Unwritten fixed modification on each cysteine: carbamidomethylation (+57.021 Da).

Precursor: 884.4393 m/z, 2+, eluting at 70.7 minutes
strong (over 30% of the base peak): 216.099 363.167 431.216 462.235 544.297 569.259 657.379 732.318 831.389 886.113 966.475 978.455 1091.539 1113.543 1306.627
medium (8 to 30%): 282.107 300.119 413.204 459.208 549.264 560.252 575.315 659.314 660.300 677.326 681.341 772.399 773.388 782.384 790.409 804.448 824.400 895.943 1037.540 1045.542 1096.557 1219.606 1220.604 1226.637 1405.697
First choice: SQFVSQIFVYGDSYK (99%)
PTMs: none
Formula: C83H118N18O25
Explained intensity: 53%
Cleavages seen: 9 of 14
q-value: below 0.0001
Observed mass: 1766.864 Da
What each peak is: 569.259 (y5), 732.318 (y6), 831.389 (y7), 978.455 (y8), 1091.539 (y9), 1219.606 (y10), 1306.627 (y11), 1405.697 (y12), 216.099 (b2), 363.167 (b3), 462.235 (b4), 549.264 (b5), 677.326 (b6), 790.409 (b7), 659.314 (b6-H2O), 660.300 (b6-NH3), 772.399 (b7-H2O), 773.388 (b7-NH3), 1220.604 (y10 iso1)

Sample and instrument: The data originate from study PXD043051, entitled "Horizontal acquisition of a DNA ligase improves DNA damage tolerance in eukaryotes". The sample analysed here came from Adineta vaga. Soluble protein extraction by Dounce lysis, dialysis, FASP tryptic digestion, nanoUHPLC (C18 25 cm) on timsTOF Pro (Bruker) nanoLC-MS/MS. Experimental condition: material: whole animal soluble protein extract. Proteins were digested with trypsin. The instrument used was timsTOF Pro.